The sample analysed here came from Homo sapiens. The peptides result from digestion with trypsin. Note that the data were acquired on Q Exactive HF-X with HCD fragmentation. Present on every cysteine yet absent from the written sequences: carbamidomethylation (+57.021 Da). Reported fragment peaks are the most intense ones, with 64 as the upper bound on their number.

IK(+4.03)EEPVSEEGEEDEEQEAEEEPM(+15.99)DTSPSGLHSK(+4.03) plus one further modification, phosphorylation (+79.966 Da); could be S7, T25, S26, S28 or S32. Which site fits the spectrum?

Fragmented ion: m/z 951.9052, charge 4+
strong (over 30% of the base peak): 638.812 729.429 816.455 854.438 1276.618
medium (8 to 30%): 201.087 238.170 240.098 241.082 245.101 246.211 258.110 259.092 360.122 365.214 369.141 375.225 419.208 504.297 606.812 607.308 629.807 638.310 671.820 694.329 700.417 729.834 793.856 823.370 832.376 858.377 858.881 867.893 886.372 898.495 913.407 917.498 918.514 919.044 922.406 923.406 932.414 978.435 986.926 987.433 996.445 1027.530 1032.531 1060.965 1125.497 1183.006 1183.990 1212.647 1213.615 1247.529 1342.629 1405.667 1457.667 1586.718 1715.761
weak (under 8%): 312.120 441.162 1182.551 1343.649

The site of modification is S7; the peptide is IK(+4.03)EEPVS(+79.97)EEGEEDEEQEAEEEPM(+15.99)DTSPSGLHSK(+4.03). y12++ at 638.812, y16++ at 867.893 and y12 at 1276.618 will fit S7 but will not fit T25. Supporting ion data: y12++ at 638.812, y8 at 816.455 and y12 at 1276.618. Fit: S7, not S26. Modification at S7 explains y12++ at 638.812, y8 at 816.455 and y12 at 1276.618; modification at S28 does not.

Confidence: 0.99
Interpreted peaks: 638.812 [y12++], 1276.618 [y12], 816.455 [y8], 867.893 [y16++], 504.297 [b4], 917.498 [y9], 1032.531 [y10], 360.122 [int. PM(+15.99)D], 259.092 [int. EE], 932.414 [y17++], 241.082 [int. EE-H2O], 987.433 [y18-H2O++], 700.417 [b6], 1125.497 [b9], 1027.530 [b9-H3PO4], 858.881 [y16-H2O++], 375.225 [y3], 923.406 [y17-H2O++], 858.377 [b15-H3PO4++], 1060.965 [y19++], 1183.006 [y21++], 793.856 [b14-H3PO4++], 832.376 [y15++], 1342.629 [b12-H3PO4], 1405.667 [y13], 258.110 [int. EQ], 201.087 [int. EA], 238.170 [y2], 629.807 [y12-H2O++], 986.926 [b17-H3PO4++], 1457.667 [b13-H3PO4], 365.214 [y7++], 240.098 [int. EQ-H2O], 823.370 [y15-H2O++], 246.211 [b2], 606.812 [y12-CH4SO++], 1586.718 [b14-H3PO4], 1715.761 [b15-H3PO4], 671.820 [b12-H3PO4++], 694.329 [y13-H2O++], 922.406 [b16-H3PO4++], 1247.529 [y22++]